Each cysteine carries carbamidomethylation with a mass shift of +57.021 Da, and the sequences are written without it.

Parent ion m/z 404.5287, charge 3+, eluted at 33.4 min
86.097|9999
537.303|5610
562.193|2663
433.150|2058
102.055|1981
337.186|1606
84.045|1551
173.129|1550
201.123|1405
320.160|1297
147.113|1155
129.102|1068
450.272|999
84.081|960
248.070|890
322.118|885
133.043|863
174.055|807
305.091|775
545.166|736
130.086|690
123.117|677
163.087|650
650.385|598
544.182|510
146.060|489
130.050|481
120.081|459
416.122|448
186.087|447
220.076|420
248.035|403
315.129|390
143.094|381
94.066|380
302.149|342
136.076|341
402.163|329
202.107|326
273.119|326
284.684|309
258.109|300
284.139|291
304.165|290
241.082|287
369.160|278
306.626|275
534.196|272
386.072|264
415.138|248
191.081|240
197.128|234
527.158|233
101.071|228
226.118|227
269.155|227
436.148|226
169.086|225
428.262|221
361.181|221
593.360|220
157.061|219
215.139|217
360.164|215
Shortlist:
- CSGQELSLW[Trp->Kynurenin]K - highly likely, 90%
Modified residues: oxidation to kynurenine on W9; Mass error: -0.8 ppm; Matched intensity: 80%; Bond coverage: 8 of 9; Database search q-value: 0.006; Source protein: Lysyl oxidase homolog 3 (LOXL3, P58215); Residues: 376-385; Order not shown by the fragments: C1-S2
Ion assignments: imm E-H2O (84.045), imm K-NH3 (84.081), imm L/I (86.097), imm Q (101.071), imm E (102.055), y1-H2O (129.102), y1-NH3 (130.086), a1 (133.043), y1 (147.113), internal LS-CO (173.129), internal GQ (186.087), internal LS (201.123), a2 (220.076), b2 (248.070), internal QE (258.109), y4++ (269.155), internal SGQ (273.119), internal LW[Trp->Kynurenin] (304.165), b3 (305.091), internal GQE (315.129), y2-NH3 (320.160), y2 (337.186), internal SGQE (402.163), b4-H2O (415.138), b4-NH3 (416.122), b4 (433.150), y3 (450.272), a5 (534.196), y4 (537.303), b5-H2O (544.182), b5-NH3 (545.166), b5 (562.193), y5 (650.385)

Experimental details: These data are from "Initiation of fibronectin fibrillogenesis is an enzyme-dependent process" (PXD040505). The origin of the sample is Homo sapiens. Digestion protease: trypsin. The peptide ions were fragmented by HCD.